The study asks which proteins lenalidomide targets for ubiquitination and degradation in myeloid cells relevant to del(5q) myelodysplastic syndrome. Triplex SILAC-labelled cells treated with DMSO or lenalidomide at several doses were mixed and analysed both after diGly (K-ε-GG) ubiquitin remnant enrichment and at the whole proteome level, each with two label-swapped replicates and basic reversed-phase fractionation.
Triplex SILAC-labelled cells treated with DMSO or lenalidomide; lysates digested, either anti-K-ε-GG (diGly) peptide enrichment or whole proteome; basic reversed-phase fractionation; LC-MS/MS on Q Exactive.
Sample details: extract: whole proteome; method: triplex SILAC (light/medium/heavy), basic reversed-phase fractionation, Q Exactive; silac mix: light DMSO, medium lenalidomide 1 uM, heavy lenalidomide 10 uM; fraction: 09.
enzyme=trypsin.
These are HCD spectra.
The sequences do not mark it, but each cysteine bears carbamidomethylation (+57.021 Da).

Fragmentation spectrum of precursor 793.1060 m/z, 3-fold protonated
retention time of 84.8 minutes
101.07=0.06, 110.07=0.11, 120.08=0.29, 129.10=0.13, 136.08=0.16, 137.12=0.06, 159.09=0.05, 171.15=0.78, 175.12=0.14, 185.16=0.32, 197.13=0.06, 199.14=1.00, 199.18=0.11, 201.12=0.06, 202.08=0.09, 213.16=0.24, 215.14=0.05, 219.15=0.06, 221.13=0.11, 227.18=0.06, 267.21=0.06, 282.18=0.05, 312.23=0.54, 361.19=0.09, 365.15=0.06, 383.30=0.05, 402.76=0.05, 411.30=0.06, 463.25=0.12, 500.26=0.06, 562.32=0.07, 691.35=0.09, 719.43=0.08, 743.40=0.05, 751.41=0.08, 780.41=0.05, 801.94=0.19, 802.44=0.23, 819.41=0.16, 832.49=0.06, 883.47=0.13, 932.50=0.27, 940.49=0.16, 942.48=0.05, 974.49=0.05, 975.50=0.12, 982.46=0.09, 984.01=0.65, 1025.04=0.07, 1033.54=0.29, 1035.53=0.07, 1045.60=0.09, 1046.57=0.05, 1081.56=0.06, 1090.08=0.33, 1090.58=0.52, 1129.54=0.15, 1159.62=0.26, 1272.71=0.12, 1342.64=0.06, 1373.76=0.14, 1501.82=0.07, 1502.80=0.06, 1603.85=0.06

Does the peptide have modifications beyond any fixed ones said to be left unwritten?
The answer is no.

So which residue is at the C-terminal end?
Arginine, symbol R.

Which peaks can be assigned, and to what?
175.12: y1 +R, 463.25: y3 +CK, 562.32: y4 +V, 691.35: y5 +E, 819.41: y6 +Q, 932.50: y7 +L, 1159.62: y9 +NI, 1272.71: y10 +L, 1373.76: y11 +T, 1501.82: y12 +Q, 751.41: y12(2+), 801.94: y13(2+) +T, 883.47: y14(2+) +Y, 940.49: y15(2+) +N, 984.01: y16(2+) +S, 1033.54: y17(2+) +V, 1090.08: y18(2+) +L, 199.14: b2 +VV, 312.23: b3 +L, 411.30: b4 +V, 975.50: y16-NH3(2+), 1025.04: y17-NH3(2+), 1081.56: y18-NH3(2+), 171.15: a2, 383.30: a4, 185.16: internal VL-CO, 197.13: internal TL-H2O, 199.18: internal IL-CO, 202.08: internal SN, 213.16: internal VL, 215.14: internal TL, 227.18: internal IL, 365.15: internal SNY, 101.07: Imm-Q, 136.08: Imm-Y, 802.44: y13(2+) 13C, 1090.58: y18(2+) 13C

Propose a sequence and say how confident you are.
VVLVSNYTQTLNILQEVCKR - 99%

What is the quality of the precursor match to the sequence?
Theoretical m/z 793.1018; mass error +5.3 ppm.

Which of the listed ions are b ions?
b2, b3 and b4.

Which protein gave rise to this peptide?
DNA repair and recombination protein RAD54B (RAD54B, Q9Y620), residues 663 to 682.

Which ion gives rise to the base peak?
The m/z 199.14 peak is b2, meaning the first 2 residues (VV), charge 1+.